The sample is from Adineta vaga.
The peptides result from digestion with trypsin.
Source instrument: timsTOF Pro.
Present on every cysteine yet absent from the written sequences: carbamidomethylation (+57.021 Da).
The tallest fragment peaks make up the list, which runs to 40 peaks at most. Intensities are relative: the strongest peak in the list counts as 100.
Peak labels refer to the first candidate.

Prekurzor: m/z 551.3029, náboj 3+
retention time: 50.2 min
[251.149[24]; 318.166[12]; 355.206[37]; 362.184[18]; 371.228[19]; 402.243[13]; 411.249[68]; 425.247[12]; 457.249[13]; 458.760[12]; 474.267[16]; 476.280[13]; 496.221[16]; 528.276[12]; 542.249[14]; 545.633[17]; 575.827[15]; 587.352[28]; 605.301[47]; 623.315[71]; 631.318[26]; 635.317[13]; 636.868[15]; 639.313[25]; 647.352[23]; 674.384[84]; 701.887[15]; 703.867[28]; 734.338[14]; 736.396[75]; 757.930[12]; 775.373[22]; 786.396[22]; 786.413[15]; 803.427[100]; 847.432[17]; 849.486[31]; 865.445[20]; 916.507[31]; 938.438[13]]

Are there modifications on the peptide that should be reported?
None to report.

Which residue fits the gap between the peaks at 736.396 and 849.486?
The observed gap, 113.090, agrees with the residue mass of leucine or isoleucine (L/I), 113.084.

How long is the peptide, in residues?
It has 14 residues.

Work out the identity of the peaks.
y7	803.427
y6	674.384
b6	736.396
b5	623.315
b5-H2O	605.301
b7	849.486
y8	916.507
b12²⁺	703.867
y5	587.352
b2	251.149
y7-NH3	786.396
internal LEK	371.228
b3-H2O	362.184
parent-NH3³⁺	545.633
y4	474.267
y11²⁺	636.868
y4-NH3	457.249
b7²⁺	425.247
y13²⁺	757.930
y8²⁺	458.760

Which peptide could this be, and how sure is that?
HLEKDLLESLNNVK
Probability: 99%

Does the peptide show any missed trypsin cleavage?
The missed-cleavage count is 1, with no cut after K4.

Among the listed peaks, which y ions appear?
y4, y5, y6, y7, y8, y11 and y13.

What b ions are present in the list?
b2, b5, b6, b7 and b12.

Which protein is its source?
Dynein heavy chain, cytoplasmic (EDS130_LOCUS21755, A0A814RNX3, Adineta ricciae), residues 3758 to 3771; the same sequence is also encoded elsewhere (other genes: 8).